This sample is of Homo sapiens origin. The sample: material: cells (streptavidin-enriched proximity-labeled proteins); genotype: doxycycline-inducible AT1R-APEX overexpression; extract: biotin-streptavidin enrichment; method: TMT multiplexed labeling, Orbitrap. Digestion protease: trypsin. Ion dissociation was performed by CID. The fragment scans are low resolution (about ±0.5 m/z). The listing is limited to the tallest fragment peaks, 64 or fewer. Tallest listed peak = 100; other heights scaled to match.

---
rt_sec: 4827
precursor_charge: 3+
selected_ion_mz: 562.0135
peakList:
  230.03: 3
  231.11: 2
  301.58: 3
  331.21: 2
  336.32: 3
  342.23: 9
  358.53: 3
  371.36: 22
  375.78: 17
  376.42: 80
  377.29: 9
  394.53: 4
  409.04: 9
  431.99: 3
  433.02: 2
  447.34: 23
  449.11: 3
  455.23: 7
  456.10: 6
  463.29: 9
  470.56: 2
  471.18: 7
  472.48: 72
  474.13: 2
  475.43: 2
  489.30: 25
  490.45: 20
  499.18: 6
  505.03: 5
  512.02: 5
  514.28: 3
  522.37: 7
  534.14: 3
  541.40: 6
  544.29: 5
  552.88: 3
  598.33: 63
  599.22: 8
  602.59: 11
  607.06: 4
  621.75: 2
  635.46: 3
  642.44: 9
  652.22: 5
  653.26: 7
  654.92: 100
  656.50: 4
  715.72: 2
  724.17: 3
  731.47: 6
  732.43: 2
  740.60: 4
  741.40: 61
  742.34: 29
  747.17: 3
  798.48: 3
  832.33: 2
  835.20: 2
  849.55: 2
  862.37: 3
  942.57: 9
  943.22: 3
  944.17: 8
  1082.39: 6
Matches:
1. (tmt)-DLALVPDELLK(tmt), 0.98
Modifications: a TMT 6/10/11-plex tag on the N-terminus and a TMT 6/10/11-plex tag on K11 | Calculated mass: 1683.0224 Da | Precursor error: -2.2 ppm | Backbone bonds with an ion: 6 of 10 | Source protein: Microtubule-associated serine/threonine-protein kinase 2 (MAST2, Q6P0Q8) | Location: 1786-1796 | Protein's organism: Homo sapiens
Ion assignments:
376.42 y1 +K(tmt)
489.30 y2 +L
602.59 y3 +L
731.47 y4 +E
472.48 y6++ +PD
642.44 b4
741.40 b5 +V
371.36 b5++
1082.39 b8 +PDE
598.33 b9++ +L
654.92 b10++ +L
463.29 y6-H2O++
377.29 y1 M+1
732.43 y4 M+1
742.34 b5 M+1